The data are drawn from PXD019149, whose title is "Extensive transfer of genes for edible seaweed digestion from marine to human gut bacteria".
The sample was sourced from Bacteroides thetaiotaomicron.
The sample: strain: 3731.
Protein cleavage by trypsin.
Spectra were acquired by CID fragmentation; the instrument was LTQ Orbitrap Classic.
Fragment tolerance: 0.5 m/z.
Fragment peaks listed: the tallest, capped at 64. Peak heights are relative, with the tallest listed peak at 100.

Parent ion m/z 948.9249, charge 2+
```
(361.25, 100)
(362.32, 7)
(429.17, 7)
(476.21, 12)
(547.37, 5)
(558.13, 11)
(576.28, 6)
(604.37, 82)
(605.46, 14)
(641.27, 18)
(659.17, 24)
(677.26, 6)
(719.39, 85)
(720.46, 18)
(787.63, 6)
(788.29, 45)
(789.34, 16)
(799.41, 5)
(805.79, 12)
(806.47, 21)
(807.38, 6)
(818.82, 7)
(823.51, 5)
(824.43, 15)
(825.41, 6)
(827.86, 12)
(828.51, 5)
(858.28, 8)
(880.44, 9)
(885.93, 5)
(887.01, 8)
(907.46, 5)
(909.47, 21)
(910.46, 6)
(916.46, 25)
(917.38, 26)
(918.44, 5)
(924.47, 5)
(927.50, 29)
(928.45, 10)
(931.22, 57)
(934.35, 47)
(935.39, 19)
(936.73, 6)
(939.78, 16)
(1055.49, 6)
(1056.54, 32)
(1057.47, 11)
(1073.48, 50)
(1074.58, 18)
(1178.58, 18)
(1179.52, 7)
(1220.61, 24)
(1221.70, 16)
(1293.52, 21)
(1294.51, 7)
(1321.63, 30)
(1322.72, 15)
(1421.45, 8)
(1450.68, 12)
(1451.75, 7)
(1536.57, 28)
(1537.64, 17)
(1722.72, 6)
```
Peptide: ELGFETFQPEN(+0.98)GADWR (0.99)
Elemental formula: C85H117N21O29 | Error: +1.4 ppm | Matched intensity: 61% | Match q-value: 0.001 | Source protein: D-ribitol-5-phosphate phosphatase (BT_0970, Q8A947) | Position in protein: 182-197 | Species: Bacteroides thetaiotaomicron | Observed mass: 1895.835 Da | Order not fixed by the main ion series: E1-L2, Q8-E10
Identified fragments:
y2	361.25
y6	719.39
y5	604.37
y9	1073.48
y11	1321.63
y8-H2O	927.50
b14	1536.57
y10	1220.61
b11	1293.52
b7-H2O	806.47
y6 isotope	720.46
y9 isotope	1074.58
b10	1178.58
b14 isotope	1537.64
parent-H2O²⁺	939.78
y10 isotope	1221.70
y11 isotope	1322.72
b7	824.43
y5 isotope	605.46
y14²⁺	827.86
y12	1450.68
y3	476.21
b10 isotope	1179.52
y2 isotope	362.32
b11 isotope	1294.51
y12 isotope	1451.75
b4-H2O	429.17
y9-H2O	1055.49
b5	576.28
b15	1722.72
b7 isotope	825.41
b6	677.26
y4	547.37
y13²⁺	799.41
a8	924.47